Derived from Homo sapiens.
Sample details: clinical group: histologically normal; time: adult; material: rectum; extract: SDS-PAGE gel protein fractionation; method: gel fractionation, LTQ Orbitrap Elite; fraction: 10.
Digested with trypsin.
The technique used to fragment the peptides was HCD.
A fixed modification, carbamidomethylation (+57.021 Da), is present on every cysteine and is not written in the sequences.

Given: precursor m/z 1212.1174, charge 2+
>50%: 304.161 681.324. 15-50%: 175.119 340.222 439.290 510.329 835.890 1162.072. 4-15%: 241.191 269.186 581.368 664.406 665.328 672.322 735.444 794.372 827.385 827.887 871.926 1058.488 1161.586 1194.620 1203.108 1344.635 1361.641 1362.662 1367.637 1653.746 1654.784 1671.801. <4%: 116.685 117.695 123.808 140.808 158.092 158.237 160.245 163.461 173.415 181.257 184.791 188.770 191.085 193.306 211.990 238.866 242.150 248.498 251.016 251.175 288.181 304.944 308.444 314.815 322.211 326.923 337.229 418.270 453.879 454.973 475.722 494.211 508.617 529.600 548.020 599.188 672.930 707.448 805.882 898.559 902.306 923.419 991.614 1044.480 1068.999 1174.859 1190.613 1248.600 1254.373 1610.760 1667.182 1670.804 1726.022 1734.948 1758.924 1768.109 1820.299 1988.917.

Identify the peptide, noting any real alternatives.
1. (+42.01)-LLAVAATAPPDAPNREEVFDER [99%]

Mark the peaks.
y_2 304.161
y_11++ 681.324
b_3 340.222
b_4 439.290
b_5 510.329
y_1 175.119
y_14++ 835.890
y_14-NH3 1653.746
prec-H2O++ 1203.108
y_11 1361.641
b_2 269.186
y_5 665.328
b_7-H2O 664.406
b_6 581.368
a_2 241.191
y_14 13C 1671.801
y_14-NH3++ 13C 827.887
y_11-NH3 1344.635
y_14-NH3++ 827.385
b_8-H2O 735.444
y_11-H2O++ 672.322
y_6 794.372
y_14 1670.804
y_7 923.419
b_2-H2O 251.175
b_17 1758.924
b_3-H2O 322.211
y_1-NH3 158.092
internal-AVA 242.150

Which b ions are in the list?
b2, b3, b4, b5, b6 and b17.

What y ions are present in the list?
y1, y2, y5, y6, y7, y11 and y14.

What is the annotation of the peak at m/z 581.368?
The ion b_6 gives the peak at m/z 581.368; it corresponds to the first 6 residues (LLAVAA), charge 1+.